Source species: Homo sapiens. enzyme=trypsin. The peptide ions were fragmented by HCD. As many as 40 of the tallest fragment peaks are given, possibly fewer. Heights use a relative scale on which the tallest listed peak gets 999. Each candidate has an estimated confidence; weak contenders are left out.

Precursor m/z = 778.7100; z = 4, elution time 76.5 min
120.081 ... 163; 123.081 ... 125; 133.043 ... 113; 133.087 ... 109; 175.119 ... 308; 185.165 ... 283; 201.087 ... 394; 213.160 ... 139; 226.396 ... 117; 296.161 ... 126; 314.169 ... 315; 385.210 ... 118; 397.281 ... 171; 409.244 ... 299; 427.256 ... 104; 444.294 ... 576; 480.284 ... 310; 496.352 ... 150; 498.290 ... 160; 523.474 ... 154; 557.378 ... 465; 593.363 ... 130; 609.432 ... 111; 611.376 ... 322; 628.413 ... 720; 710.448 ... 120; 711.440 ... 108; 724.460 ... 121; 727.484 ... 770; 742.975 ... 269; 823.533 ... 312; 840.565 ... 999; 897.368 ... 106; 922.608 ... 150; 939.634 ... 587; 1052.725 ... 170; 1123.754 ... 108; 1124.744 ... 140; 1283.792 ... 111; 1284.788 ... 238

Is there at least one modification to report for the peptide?
Yes, specifically carbamidomethylation on C17 and carbamidomethylation on C19.

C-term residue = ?
Arginine (R)

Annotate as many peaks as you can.
175.119 y_1
444.294 y_4
557.378 y_5
628.413 y_6
727.484 y_7
840.565 y_8
939.634 y_9
1052.725 y_10
1123.754 y_11
1283.792 y_12
201.087 b_2
314.169 b_3
427.256 b_4
498.290 b_5
611.376 b_6
724.460 b_7
823.533 b_8
922.608 b_9
710.448 y_7-NH3
296.161 b_3-H2O
409.244 b_4-H2O
480.284 b_5-H2O
593.363 b_6-H2O
185.165 LV-CO internal
213.160 LV internal
397.281 ALLV internal
120.081 imm(F)
133.043 imm(C(cam))

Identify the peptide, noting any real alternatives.
EALIALLVVLAGISASC[Carbamidomethyl]FC[Carbamidomethyl]ALVIVAIGVLR
Estimated probability: 99%